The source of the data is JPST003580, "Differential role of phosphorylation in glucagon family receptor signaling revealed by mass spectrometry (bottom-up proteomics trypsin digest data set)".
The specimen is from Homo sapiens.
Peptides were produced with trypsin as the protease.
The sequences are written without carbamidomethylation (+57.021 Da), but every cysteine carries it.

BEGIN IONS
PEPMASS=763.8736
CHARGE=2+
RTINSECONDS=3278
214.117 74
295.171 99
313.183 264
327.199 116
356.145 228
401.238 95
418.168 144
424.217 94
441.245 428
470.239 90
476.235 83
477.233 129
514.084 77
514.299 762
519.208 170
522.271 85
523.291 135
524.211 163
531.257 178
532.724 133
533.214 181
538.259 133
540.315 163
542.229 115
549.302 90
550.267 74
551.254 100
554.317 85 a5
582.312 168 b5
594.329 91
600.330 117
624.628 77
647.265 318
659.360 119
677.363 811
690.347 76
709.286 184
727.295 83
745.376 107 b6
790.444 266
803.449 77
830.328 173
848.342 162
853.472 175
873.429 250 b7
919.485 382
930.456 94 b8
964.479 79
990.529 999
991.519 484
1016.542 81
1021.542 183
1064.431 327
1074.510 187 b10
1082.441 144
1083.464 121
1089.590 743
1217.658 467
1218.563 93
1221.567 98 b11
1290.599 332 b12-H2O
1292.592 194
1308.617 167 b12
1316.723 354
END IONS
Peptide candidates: {"LLPEEYQGGSFSIS": "very likely, 85%", "another sequence or form": "long shot, 15%"}
Modified residues: none; Error: +1.7 ppm; Matched intensity: 11%; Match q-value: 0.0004; Species: Homo sapiens; Measured neutral mass: 1525.733 Da; Stretches of unproven order: L1-E5, G9-S10, I13-S14